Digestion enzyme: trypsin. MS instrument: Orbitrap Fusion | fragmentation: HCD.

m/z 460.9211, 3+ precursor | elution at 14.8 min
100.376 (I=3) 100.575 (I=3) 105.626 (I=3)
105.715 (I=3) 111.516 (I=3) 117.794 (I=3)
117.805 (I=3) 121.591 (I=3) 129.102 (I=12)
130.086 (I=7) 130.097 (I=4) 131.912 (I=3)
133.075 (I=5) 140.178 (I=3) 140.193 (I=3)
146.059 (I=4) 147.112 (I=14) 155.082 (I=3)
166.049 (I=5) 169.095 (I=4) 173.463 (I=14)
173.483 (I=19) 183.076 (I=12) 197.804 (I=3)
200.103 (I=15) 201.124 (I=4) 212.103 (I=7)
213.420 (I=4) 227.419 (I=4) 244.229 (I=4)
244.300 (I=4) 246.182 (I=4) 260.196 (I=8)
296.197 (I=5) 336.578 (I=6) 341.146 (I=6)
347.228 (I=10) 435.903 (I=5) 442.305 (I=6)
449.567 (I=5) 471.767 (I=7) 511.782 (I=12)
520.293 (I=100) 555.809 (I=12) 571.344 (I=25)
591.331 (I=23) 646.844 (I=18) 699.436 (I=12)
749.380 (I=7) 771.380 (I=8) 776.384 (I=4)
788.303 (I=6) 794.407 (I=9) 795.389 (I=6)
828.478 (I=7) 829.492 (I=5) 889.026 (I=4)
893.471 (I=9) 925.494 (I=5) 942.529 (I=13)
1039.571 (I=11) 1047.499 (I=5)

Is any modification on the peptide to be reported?
No reportable modification.

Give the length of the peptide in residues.
The peptide has 13 residues.

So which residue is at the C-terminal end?
Lysine, K.

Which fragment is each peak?
147.112 is y1, 246.182 is y2, 571.344 is y5, 699.436 is y6, 828.478 is y7, 942.529 is y8, 471.767 is y8²⁺, 1039.571 is y9, 520.293 is y9²⁺, 555.809 is y10²⁺, 591.331 is y11²⁺, 200.103 is b2, 129.102 is y1-H2O, 130.086 is y1-NH3, 925.494 is y8-NH3, 511.782 is y9-NH3²⁺, 646.844 is y12-NH3²⁺, 183.076 is b2-NH3, 169.095 is internal-AP, 212.103 is internal-PN, 341.146 is internal-PNE

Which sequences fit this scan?
AQAAPNEKPEVVK
Certainty: 0.99

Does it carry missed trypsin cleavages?
Missed cleavages: none.

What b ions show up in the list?
b2.

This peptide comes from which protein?
40S ribosomal protein S15 (rps15b, B6K1E4), residues 74 to 86; number of other genes with the same peptide: 1.

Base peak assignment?
Peak at m/z 520.293, assigned y9²⁺: the last 9 residues (PNEKPEVVK), charge 2+.